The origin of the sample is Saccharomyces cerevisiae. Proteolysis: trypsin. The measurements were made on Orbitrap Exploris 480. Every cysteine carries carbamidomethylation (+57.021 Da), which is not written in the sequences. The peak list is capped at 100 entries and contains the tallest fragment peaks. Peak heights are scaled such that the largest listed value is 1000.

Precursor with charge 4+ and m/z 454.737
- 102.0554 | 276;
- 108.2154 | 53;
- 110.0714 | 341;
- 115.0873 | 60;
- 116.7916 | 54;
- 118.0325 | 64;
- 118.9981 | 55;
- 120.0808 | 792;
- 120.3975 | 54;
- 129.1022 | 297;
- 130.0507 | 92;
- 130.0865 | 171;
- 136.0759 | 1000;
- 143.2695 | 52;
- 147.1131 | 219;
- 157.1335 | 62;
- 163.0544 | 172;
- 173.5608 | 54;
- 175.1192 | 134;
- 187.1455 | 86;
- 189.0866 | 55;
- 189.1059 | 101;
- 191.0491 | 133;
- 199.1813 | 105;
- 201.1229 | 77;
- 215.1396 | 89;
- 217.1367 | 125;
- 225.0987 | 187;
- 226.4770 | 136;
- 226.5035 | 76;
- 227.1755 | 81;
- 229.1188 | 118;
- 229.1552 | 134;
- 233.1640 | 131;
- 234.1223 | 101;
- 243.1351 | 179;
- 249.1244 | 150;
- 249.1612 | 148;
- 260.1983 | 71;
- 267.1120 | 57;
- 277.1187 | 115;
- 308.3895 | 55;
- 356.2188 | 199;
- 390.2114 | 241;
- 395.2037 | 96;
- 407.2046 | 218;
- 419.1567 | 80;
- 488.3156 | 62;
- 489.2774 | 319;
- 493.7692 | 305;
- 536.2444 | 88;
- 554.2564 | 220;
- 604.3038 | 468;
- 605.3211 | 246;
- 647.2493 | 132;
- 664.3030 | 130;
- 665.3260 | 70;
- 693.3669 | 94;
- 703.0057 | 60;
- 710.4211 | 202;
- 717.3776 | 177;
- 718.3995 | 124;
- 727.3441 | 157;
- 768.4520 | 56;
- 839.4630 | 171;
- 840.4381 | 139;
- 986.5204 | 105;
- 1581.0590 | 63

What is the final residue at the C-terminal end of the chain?
Lysine (K)

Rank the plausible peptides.
- HSVTEYIFEAHEIIK (99%)

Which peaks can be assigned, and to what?
102.06: imm(E), 110.07: imm(H), 120.08: imm(F), 129.10: y1-H2O, 130.09: y1-NH3, 136.08: imm(Y), 147.11: y1, 187.15: y3(2+), 225.10: b2, 260.20: y2, 356.22: int. EII, 407.20: b4-H2O, 493.77: y8(2+), 536.24: b5-H2O, 554.26: b5, 710.42: y6, 839.46: y7

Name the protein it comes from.
Cell division control protein 53 (CDC53, Q12018), residues 247 to 261.